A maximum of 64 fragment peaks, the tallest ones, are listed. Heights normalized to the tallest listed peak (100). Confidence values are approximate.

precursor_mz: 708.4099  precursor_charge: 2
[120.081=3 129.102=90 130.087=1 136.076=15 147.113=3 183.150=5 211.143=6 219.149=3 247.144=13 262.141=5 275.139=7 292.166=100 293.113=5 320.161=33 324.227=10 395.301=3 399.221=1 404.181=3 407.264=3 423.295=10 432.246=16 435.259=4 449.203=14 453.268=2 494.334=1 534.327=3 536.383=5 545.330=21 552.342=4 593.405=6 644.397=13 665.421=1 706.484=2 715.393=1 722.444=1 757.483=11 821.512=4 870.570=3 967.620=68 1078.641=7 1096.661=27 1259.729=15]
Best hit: (cam)-VYEPLLVLGLDK
Confidence: fairly confident
Chemical formula: C67H110N14O19
Monoisotopic mass: 1414.8072 Da
Precursor error: -1.4 ppm
Cleavages seen: 10 of 11
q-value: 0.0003
From protein: 40S ribosomal protein S16 (BJF96_g1881, A0A2J8CCU4)
Precursor neutral mass: 1414.805 Da
Order not fixed by the main ion series: G9-L10
Matched peaks: a(1) = 129.102, y(1)-NH3 = 130.087, immonium Y = 136.076, y(1) = 147.113, int(PL-CO) = 183.150, int(PL) = 211.143, y(2) = 262.141, a(2) = 292.166, int(YE) = 293.113, b(2) = 320.161, int(PLL) = 324.227, int(PLLV) = 423.295, y(4) = 432.246, b(3) = 449.203, int(EPLL) = 453.268, int(PLLVL) = 536.383, y(5) = 545.330, int(PLLVLG) = 593.405, y(6) = 644.397, y(7) = 757.483, y(8) = 870.570, y(9) = 967.620, y(10) = 1096.661, y(11) = 1259.729

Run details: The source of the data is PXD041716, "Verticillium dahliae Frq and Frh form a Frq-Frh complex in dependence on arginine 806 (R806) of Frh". Derived from Verticillium dahliae JR2. The protease used was trypsin. The peptides were measured on Q Exactive HF. Charge deconvolution was applied to those fragments whose charge was readable.